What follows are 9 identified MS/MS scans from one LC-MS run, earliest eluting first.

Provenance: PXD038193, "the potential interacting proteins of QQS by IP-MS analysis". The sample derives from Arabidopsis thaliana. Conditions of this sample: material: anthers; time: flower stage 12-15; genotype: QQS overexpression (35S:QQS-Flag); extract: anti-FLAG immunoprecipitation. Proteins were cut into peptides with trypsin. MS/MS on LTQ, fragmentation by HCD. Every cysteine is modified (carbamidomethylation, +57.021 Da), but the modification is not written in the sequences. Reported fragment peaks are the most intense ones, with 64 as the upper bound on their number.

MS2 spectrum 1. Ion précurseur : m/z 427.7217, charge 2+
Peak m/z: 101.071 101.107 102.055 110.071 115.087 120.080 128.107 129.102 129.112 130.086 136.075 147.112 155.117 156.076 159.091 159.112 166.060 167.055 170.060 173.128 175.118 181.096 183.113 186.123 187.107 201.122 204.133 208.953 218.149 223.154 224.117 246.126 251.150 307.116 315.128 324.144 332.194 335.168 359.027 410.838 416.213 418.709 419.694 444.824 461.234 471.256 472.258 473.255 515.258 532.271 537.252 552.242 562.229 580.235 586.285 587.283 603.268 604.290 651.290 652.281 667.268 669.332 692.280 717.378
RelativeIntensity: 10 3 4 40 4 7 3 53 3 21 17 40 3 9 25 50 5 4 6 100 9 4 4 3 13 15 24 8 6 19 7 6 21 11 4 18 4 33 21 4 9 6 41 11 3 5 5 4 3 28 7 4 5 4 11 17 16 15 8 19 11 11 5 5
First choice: HLTSPDGK (confidence 0.99)
Calculated mass: 853.4294 Da; Precursor mass error: -0.6 ppm; Observed mass: 853.429 Da
Labelled peaks: [(101.107, "imm K"), (110.071, "imm H"), (129.102, "y(1)-H2O"), (130.086, "y(1)-NH3"), (147.112, "y(1)"), (186.123, "y(2)-H2O"), (187.107, "y(2)-NH3"), (204.133, "y(2)"), (223.154, "a(2)"), (251.150, "b(2)"), (416.213, "y(4)"), (586.285, "y(6)-H2O"), (604.290, "y(6)"), (717.378, "y(7)")]
Probably co-isolated: WHAENAK/2 at m/z 428.21, with y(2) 218.149, b(2) 324.144, y(3) 332.194, y(4) 461.234, y(5) 532.271, y(6) 669.332

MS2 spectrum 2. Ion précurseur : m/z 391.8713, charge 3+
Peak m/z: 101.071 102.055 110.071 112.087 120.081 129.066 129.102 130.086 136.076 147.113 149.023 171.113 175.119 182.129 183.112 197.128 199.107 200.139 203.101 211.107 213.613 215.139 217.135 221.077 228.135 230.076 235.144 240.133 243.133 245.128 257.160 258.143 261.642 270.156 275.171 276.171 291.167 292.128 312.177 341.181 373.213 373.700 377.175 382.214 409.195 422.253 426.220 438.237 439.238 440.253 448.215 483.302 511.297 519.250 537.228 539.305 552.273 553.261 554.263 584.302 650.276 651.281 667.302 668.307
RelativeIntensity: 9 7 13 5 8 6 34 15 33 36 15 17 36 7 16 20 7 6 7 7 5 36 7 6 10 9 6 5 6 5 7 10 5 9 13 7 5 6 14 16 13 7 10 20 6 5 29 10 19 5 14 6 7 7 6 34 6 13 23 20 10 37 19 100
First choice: RPVSASQASDR (confidence 0.90)
Calculated mass: 1172.5898 Da; Precursor mass error: +1.9 ppm; Observed mass: 1172.592 Da
Labelled peaks: [(101.071, "imm Q"), (112.087, "imm R-NH3"), (175.119, "y(1)"), (377.175, "y(3)"), (422.253, "b(4)-H2O"), (440.253, "b(4)"), (448.215, "y(4)"), (483.302, "a(5)"), (511.297, "b(5)")]

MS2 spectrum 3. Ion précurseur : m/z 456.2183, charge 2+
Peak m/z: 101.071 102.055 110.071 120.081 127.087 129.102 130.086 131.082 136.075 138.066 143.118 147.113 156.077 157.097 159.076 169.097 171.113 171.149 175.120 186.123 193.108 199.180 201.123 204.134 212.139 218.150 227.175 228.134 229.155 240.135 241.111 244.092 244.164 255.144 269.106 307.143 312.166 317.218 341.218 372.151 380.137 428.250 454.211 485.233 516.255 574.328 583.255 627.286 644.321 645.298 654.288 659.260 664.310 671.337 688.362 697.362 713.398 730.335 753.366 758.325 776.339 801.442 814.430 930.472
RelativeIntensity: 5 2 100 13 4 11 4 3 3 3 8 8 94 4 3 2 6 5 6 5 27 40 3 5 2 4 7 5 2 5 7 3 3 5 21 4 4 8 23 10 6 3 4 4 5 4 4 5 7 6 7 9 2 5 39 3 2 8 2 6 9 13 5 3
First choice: GTVAEFCK (confidence 0.90)
Calculated mass: 910.4219 Da; Precursor mass error: +0.2 ppm; Observed mass: 910.422 Da
Labelled peaks: [(102.055, "imm E"), (120.081, "imm F"), (129.102, "y(1)-H2O"), (130.086, "y(1)-NH3"), (131.082, "a(2)"), (147.113, "y(1)"), (159.076, "b(2)"), (240.135, "b(3)-H2O"), (307.143, "y(2)"), (454.211, "y(3)"), (583.255, "y(4)"), (654.288, "y(5)"), (753.366, "y(6)")]

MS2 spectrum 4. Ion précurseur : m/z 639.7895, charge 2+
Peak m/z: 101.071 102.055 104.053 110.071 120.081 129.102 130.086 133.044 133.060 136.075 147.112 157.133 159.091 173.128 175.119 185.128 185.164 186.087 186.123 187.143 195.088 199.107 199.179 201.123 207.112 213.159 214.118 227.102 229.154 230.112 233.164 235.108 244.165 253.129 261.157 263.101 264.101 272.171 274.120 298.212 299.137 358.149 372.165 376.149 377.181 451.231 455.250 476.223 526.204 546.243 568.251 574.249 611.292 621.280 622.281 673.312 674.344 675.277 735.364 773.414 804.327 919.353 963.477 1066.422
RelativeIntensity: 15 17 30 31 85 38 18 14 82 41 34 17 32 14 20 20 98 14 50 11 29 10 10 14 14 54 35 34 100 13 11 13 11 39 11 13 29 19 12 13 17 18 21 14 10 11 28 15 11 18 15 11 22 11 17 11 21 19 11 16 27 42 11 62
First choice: VLFDEECNPR (confidence 0.99)
Calculated mass: 1277.5710 Da; Precursor mass error: -5.1 ppm; Observed mass: 1277.564 Da
Labelled peaks: [(102.055, "imm E"), (120.081, "imm F"), (133.044, "imm C(cam)"), (175.119, "y(1)"), (185.164, "a(2)"), (213.159, "b(2)"), (272.171, "y(2)"), (546.243, "y(4)"), (804.327, "y(6)"), (919.353, "y(7)"), (1066.422, "y(8)")]

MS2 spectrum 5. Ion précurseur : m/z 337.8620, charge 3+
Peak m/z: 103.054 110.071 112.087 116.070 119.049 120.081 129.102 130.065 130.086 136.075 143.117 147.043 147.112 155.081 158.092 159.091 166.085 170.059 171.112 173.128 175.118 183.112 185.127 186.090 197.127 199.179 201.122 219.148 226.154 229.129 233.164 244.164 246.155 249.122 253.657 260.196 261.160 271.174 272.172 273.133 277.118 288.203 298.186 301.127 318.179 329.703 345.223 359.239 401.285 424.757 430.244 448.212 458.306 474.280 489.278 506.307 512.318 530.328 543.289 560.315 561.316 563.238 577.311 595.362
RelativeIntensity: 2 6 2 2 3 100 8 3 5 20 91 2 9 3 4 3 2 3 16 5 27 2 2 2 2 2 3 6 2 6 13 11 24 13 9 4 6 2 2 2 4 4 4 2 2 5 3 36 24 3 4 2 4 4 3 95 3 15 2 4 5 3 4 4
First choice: YGPVHLLGR (confidence 0.85) or something else (confidence 0.15)
Calculated mass: 1010.5661 Da; Precursor mass error: -2.0 ppm; Observed mass: 1010.564 Da
Labelled peaks: [(110.071, "imm H"), (112.087, "imm R-NH3"), (136.075, "imm Y"), (158.092, "y(1)-NH3"), (175.118, "y(1)"), (298.186, "y(5)^2+"), (345.223, "y(3)"), (424.757, "y(8)^2+"), (458.306, "y(4)"), (595.362, "y(5)")]

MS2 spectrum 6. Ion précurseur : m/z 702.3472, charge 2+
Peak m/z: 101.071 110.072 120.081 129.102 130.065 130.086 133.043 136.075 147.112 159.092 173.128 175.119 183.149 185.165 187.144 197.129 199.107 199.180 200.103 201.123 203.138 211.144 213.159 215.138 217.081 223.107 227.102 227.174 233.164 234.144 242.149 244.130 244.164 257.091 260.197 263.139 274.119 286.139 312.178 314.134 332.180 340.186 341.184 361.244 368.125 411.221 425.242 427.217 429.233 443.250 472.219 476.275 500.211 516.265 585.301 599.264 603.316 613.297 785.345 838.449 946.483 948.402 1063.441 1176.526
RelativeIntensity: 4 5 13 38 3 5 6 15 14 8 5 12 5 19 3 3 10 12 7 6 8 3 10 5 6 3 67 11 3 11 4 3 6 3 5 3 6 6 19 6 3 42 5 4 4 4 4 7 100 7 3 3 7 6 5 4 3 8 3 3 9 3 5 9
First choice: KVLDYWSYDSK (confidence 0.90)
Calculated mass: 1402.6769 Da; Precursor mass error: +2.1 ppm; Observed mass: 1402.680 Da
Labelled peaks: [(129.102, "y(1)-H2O"), (130.086, "y(1)-NH3"), (136.075, "imm Y"), (147.112, "y(1)"), (159.092, "imm W"), (211.144, "b(2)-NH3"), (234.144, "y(2)"), (599.264, "y(5)"), (785.345, "y(6)"), (948.402, "y(7)"), (1063.441, "y(8)"), (1176.526, "y(9)")]

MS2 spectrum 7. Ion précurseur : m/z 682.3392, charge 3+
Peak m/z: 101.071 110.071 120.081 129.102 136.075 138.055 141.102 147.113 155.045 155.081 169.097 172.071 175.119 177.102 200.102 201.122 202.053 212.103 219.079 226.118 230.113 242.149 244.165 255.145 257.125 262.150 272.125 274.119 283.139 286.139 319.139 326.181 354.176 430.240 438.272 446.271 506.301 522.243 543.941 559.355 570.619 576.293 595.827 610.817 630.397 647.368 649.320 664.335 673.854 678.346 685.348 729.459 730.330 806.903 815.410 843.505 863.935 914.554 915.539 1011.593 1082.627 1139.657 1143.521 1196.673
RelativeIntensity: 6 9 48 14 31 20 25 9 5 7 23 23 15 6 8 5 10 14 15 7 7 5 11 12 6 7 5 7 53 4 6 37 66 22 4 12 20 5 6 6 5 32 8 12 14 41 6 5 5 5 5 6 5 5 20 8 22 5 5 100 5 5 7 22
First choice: GNFPPYGENFINHKPTGR (confidence 0.90)
Calculated mass: 2043.9915 Da; Precursor mass error: +2.1 ppm; Observed mass: 2043.996 Da
Labelled peaks: [(110.071, "imm H"), (120.081, "imm F"), (136.075, "imm Y"), (155.045, "b(2)-NH3"), (172.071, "b(2)"), (175.119, "y(1)"), (319.139, "b(3)"), (430.240, "y(4)"), (576.293, "y(15)^3+"), (685.348, "y(12)^2+"), (806.903, "y(14)-NH3^2+"), (815.410, "y(14)^2+"), (863.935, "y(15)^2+")]

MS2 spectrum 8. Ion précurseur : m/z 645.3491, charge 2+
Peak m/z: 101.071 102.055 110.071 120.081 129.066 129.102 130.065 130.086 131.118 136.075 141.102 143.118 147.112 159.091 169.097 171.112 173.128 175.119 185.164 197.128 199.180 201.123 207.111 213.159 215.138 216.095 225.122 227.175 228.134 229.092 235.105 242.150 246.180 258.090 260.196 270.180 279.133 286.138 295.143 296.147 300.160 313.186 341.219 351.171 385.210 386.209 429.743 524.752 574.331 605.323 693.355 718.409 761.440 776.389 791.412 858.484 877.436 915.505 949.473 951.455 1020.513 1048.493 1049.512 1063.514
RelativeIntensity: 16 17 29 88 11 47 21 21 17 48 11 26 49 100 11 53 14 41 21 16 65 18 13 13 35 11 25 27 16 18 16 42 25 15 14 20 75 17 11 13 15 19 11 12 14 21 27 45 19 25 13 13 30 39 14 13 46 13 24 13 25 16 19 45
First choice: VAVAACISEITR (confidence 0.90)
Calculated mass: 1288.6809 Da; Precursor mass error: +2.1 ppm; Observed mass: 1288.684 Da
Labelled peaks: [(102.055, "imm E"), (143.118, "a(2)"), (171.112, "b(2)"), (175.119, "y(1)"), (270.180, "b(3)"), (341.219, "b(4)"), (605.323, "y(5)"), (718.409, "y(6)"), (949.473, "y(8)"), (1020.513, "y(9)")]

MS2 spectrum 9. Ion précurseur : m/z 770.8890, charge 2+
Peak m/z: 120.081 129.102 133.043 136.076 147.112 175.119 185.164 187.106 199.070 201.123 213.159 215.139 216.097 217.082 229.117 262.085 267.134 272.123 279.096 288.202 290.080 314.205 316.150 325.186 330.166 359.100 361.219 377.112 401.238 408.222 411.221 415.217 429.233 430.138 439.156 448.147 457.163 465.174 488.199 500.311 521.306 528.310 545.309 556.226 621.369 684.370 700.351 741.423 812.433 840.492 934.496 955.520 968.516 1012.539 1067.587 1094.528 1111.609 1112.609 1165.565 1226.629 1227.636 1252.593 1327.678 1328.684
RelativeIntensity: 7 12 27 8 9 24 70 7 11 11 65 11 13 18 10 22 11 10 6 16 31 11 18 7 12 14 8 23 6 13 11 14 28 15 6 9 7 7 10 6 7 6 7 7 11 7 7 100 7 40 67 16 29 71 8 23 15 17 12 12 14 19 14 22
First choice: SGNTNVGVQYLNFK (confidence 0.90)
Calculated mass: 1539.7682 Da; Precursor mass error: -3.1 ppm; Observed mass: 1539.763 Da
Labelled peaks: [(120.081, "imm F"), (129.102, "y(1)-H2O"), (136.076, "imm Y"), (147.112, "y(1)"), (408.222, "y(3)"), (457.163, "b(5)-NH3"), (521.306, "y(4)"), (684.370, "y(5)"), (812.433, "y(6)"), (968.516, "y(8)"), (1067.587, "y(9)")]
Probably co-isolated: VLTDVGDVPVQEIR/2 at m/z 770.42, with y(1) 175.119, b(2) 213.159, y(2) 288.202, b(3) 314.205, b(4) 429.233, b(7) 700.351, y(6) 741.423, y(7) 840.492, y(8) 955.520, y(9) 1012.539, y(10) 1111.609, y(11) 1226.629, y(12) 1327.678